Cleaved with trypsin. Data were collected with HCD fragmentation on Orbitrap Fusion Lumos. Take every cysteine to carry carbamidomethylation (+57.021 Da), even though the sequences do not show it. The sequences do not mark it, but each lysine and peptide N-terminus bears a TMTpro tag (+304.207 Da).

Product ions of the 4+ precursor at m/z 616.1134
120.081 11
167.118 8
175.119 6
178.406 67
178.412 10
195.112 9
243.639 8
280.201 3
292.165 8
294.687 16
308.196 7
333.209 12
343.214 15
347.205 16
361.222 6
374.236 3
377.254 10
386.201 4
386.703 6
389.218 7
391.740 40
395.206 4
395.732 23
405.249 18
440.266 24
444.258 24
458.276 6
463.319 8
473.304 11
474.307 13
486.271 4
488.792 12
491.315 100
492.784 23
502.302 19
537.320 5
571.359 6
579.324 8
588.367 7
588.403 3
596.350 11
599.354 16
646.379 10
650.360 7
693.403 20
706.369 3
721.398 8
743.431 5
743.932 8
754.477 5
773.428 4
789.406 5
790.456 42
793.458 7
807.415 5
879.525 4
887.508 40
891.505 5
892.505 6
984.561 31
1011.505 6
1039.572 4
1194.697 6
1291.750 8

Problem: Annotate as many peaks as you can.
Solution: 175.119 is y1 +R, 596.350 is y5, 693.403 is y6 +P, 347.205 is y6^2+, 790.456 is y7 +P, 395.732 is y7^2+, 887.508 is y8 +P, 444.258 is y8^2+, 984.561 is y9 +P, 492.784 is y9^2+, 1194.697 is y11 +PL, 1291.750 is y12 +P, 646.379 is y12^2+, 743.431 is y14^2+ +PP, 491.315 is b2 +SV, 588.367 is b3 +P, 879.525 is b6 +PPP, 579.324 is y5-NH3, 773.428 is y7-NH3, 473.304 is b2-H2O, 463.319 is a2, 167.118 is int. PP-CO, 195.112 is int. PP, 292.165 is int. PPP, 308.196 is int. PPL, 389.218 is int. PPPP, 405.249 is int. PPPL, 486.271 is int. PPPPP, 502.302 is int. PPPPL, 599.354 is int. PPPPPL, 743.932 is y14^2+ 13C

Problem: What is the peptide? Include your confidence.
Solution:
#1 SVPPPPPPPPPLPPPPPNPIR (very strong, 99%)

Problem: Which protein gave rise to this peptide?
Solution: Shootin-1 (SHTN1, A0MZ66), residues 351 to 371.

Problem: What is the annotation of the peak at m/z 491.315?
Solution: The identity of the m/z 491.315 peak is b2: the first 2 residues (SV), charge 1+.

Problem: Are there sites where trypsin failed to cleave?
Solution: The peptide contains none.